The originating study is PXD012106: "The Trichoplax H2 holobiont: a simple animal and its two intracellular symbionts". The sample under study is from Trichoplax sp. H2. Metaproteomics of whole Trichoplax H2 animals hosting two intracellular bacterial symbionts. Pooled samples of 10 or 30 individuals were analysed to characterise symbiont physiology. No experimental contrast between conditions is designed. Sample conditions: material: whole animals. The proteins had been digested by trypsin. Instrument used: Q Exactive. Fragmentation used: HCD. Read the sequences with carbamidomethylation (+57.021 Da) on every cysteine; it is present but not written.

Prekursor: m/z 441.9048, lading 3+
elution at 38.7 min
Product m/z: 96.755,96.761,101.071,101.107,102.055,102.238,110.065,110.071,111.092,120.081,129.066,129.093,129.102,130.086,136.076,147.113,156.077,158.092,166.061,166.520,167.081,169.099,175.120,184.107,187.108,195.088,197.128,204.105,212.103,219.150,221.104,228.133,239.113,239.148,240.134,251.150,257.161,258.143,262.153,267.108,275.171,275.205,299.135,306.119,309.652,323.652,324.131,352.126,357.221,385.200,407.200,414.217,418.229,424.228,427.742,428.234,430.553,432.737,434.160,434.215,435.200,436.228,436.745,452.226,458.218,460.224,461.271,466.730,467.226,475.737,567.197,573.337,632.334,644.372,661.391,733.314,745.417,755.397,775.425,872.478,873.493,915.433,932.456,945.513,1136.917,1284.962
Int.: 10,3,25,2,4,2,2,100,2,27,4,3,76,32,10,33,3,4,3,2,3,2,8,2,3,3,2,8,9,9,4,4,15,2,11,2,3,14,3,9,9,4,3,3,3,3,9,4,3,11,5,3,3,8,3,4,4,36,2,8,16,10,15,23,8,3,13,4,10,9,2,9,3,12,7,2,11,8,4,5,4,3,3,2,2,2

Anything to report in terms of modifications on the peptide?
Modifications to report: none.

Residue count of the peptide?
12 residues long.

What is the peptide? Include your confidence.
KGEHPNSLSVQK [0.99]

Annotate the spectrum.
147.11 [y1] | 275.17 [y2] | 461.27 [y4] | 661.39 [y6] | 775.43 [y7] | 872.48 [y8] | 436.75 [y8^2] | 452.23 [b4] | 475.74 [b9^2] | 129.10 [y1-18] | 130.09 [y1-17] | 257.16 [y2-18] | 258.14 [y2-17] | 427.74 [y8-18^2] | 428.23 [y8-17^2] | 169.10 [b2-17] | 434.22 [b4-18] | 435.20 [b4-17] | 323.65 [b6-17^2] | 932.46 [b9-18] | 466.73 [b9-18^2] | 467.23 [b9-17^2] | 101.11 [a1] | 424.23 [a4] | 436.23 [prec-17^3] | 184.11 [internal PN-28] | 187.11 [internal SV] | 212.10 [internal PN] | 228.13 [internal VQ] | 239.11 [internal EH-28] | 267.11 [internal EH] | 299.14 [internal PNS] | 306.12 [internal GEH-18] | 324.13 [internal GEH] | 101.07 [immonium Q] | 102.06 [immonium E] | 110.07 [immonium H]

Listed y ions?
y1, y2, y4, y6, y7 and y8.

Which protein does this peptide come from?
Cholesterol side-chain cleavage enzyme, mitochondrial (TRIADDRAFT_25150, B3RX38, Trichoplax adhaerens), residues 291 to 302.